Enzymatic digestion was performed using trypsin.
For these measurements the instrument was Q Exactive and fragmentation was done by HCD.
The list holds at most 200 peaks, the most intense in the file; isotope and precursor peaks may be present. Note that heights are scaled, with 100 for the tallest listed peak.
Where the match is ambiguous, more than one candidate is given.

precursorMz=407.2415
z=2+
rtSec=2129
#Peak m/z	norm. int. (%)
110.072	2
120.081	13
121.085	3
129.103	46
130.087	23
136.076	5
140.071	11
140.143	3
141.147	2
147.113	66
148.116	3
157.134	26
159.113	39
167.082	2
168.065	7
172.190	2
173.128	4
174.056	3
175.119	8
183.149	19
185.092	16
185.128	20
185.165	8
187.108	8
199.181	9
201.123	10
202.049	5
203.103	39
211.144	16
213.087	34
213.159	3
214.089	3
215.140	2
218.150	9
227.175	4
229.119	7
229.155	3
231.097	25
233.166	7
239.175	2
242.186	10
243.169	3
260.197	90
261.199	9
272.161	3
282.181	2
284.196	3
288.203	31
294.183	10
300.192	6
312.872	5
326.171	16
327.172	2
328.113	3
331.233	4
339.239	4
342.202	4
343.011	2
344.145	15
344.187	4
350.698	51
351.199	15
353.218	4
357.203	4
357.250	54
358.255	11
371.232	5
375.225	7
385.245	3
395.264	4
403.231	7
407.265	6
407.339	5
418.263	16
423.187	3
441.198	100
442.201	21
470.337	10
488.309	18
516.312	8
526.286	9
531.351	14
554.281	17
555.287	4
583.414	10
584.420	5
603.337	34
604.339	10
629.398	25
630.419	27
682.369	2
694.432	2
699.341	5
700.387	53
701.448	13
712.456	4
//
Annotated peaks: int(PDLD) at 441.198, y2 at 260.197, y1 at 147.113, y6 at 700.387, y6^2 at 350.698, y1-H2O at 129.103, y5 at 603.337, y1-NH3 at 130.087, int(PDLD) isotope at 442.201, a2 at 183.149, y4 at 488.309, b5 at 554.281, b3 at 326.171, b2 at 211.144, y6^2 isotope at 351.199, int(DLD) at 344.145, y5 isotope at 604.339, y2-H2O at 242.186, y2 isotope at 261.199, a5 at 526.286, y3 at 375.225, int(LDI) at 342.202, b5 isotope at 555.287, y1 isotope at 148.116, y2-NH3 at 243.169, b3 isotope at 327.172
Assignment: LPDLDIK, 99%
Modified residues: none
Calculated monoisotopic mass: 812.4644 Da
Intensity explained: 50%
Bonds covered: 6 of 6
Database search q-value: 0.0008
Source protein: Nucleolar protein 58 (BJF96_g482, A0A2J8EIN3)
Neutral mass: 812.468 Da
Order not shown by the fragments: none
Likely co-fragmented peptide: LAVISLAK (2+), giving b2 at 185.128, y2 at 218.150, b3 at 284.196, y3 at 331.233, y4 at 418.263, y5 at 531.351, y6 at 630.419